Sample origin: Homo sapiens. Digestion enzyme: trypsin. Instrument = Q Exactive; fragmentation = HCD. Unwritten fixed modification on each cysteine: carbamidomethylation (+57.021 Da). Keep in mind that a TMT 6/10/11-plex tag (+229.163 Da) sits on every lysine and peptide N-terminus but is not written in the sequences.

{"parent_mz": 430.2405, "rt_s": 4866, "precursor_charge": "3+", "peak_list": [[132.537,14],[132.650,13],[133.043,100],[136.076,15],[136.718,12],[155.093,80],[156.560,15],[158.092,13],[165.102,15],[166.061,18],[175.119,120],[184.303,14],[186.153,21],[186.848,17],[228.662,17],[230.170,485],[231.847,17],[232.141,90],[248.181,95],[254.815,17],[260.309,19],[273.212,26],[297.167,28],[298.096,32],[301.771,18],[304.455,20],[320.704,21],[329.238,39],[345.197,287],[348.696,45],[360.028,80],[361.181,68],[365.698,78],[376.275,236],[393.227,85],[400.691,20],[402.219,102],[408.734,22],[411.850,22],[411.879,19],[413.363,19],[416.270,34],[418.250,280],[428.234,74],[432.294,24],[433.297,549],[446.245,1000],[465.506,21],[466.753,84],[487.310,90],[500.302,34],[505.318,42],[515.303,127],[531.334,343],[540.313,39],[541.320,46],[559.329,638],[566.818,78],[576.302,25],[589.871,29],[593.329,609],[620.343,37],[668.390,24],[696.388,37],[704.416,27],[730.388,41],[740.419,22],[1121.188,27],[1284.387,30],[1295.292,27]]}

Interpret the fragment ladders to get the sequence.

The precursor m/z of 430.2405 at charge 3+ translates to a neutral mass of 1287.700 Da.

From a start of water plus a proton (19.018), the y ions read from the C-terminal end:
y1 376.275: +357.257 = K(+229.16)
y2 433.297: +57.022 = G
y3 593.329: +160.032 = C(+57.02)
y4 730.388: +137.059 = H
Spacing between the final y ion and MH+: 558.32 = residues not identified by this step

Start at 1.007 (a proton) and follow the b series from the N-terminus:
b1 345.197: +344.190 = D with the terminal +229.16
b2 446.245: +101.048 = T
b3 559.329: +113.084 = L/I
b4 696.388: +137.059 = H
From the end of the b ladder to the whole peptide (MH+, less water): 574.31 = residues not identified by this step

The peptide that matches is DTIHCGK, with a calculated mass of 1287.701 Da. Note that the steps do not separate L from I.

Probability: 99%
Fragment assignments: [(376.28, "y1"), (433.30, "y2"), (593.33, "y3"), (297.17, "y3(2+)"), (730.39, "y4"), (365.70, "y4(2+)"), (345.20, "b1"), (446.25, "b2"), (559.33, "b3"), (696.39, "b4"), (348.70, "b4(2+)"), (416.27, "y2-NH3"), (576.30, "y3-NH3"), (428.23, "b2-H2O"), (541.32, "b3-H2O"), (418.25, "a2"), (531.33, "a3"), (668.39, "a4"), (298.10, "int. HC"), (133.04, "C(cam) immonium"), (230.17, "cleaved tag")]